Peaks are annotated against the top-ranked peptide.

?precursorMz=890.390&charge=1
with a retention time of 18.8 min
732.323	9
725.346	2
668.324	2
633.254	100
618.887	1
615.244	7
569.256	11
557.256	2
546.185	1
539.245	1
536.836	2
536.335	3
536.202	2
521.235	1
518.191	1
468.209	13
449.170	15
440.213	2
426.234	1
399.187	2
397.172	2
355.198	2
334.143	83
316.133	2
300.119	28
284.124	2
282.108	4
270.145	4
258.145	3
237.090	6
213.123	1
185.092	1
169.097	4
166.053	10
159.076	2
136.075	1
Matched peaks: b2 159.08, y1 166.05, int. PA 169.10, int. PS 185.09, y2 237.09, b3 258.15, y3-64 270.15, int. PSD-18 282.11, int. DPA 284.12, int. PSD 300.12, y3-18 316.13, y3 334.14, b4 355.20, int. PSDP 397.17, int. VPSD 399.19, y4 449.17, int. PSDPA 468.21, y5-18 518.19, y5 536.20, b6-18 539.25, b6 557.26, y6-64 569.26, y6-18 615.24, y6 633.25, y7-64 668.32, b8 725.35, y7 732.32
What it could be:
* SAVPSDPAM(ox) [0.99]
Modified residues: oxidation on M9 | Monoisotopic mass: 889.3851 Da | Bonds covered: 7 of 8 | From protein: Huntingtin (HTT, P42858) | Location: 538-546 | Residues whose order the peaks leave open: S1-A2

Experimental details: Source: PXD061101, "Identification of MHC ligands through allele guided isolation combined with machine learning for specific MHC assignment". The sample material stems from Homo sapiens. The sample: strain: LP-1; material: cell line MHC class I immunopeptides; extract: 35% acetonitrile C18 elution. Undigested sample; no protease applied. The peptide ions were fragmented by HCD; the mass spectrometer was Q Exactive.